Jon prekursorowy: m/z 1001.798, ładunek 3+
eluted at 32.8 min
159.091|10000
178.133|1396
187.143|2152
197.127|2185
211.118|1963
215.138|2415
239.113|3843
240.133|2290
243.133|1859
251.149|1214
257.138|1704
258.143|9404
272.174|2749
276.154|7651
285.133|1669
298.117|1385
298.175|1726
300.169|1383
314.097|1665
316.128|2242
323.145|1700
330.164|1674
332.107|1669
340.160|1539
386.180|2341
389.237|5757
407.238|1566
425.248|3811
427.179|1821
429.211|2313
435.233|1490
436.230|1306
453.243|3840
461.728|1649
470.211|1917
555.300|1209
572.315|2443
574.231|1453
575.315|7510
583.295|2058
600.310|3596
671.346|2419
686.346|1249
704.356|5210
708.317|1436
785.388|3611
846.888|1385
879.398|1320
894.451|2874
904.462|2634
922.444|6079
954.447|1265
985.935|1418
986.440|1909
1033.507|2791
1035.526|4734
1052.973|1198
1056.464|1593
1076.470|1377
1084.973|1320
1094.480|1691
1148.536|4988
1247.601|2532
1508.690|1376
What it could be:
#1 ITTHFANHLKDDDTM[+15.9949]VDESIEWIEK, probability 99%
Elemental formula: C131H199N33O46S | Bonds covered: 16 of 24 | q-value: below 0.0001 | Protein: Glutamyl-tRNA reductase 1 (hemA1, A5FLE3) | Location: 385-409 | Order not shown by the fragments: I1-T2, T3-H4, K10-D13, T14-M15, S19-I20, E24-K25
Peak identities: 159.091 (Imm-W); 187.143 (a2); 197.127 (b2-H2O); 211.118 (int. TH-CO); 215.138 (b2); 239.113 (int. TH); 243.133 (int. IE); 251.149 (int. HL); 257.138 (int. HF-CO); 258.143 (y2-H2O); 272.174 (int. WI-CO); 276.154 (y2); 285.133 (int. HF); 298.117 (int. EW-H2O); 298.175 (b3-H2O); 300.169 (int. WI); 314.097 (int. DDT-H2O); 316.128 (int. EW); 323.145 (int. ANH); 330.164 (int. ESI); 332.107 (int. DDT); 340.160 (int. TTH); 386.180 (int. THF); 389.237 (y3); 425.248 (a4); 429.211 (int. IEW); 435.233 (b4-H2O); 453.243 (b4); 461.728 (b8²⁺); 470.211 (int. HFAN); 572.315 (a5); 575.315 (y4); 600.310 (b5); 671.346 (b6); 686.346 (y5-H2O); 704.356 (y5); 785.388 (b7); 894.451 (a8); 904.462 (y7); 922.444 (b8); 985.935 (b17²⁺); 986.440 (b17²⁺ M+1); 1033.507 (y8); 1035.526 (b9); 1084.973 (b19-H2O²⁺); 1148.536 (y9); 1247.601 (y10); 1508.690 (b13)

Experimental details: Biological source: Flavobacterium johnsoniae UW101. Recorded for this sample: strain: UW101; material: soluble fraction; extract: SDS-PAGE gel bands, trypsin digest. The sample was digested using trypsin. Acquisition was done on Orbitrap Fusion Lumos.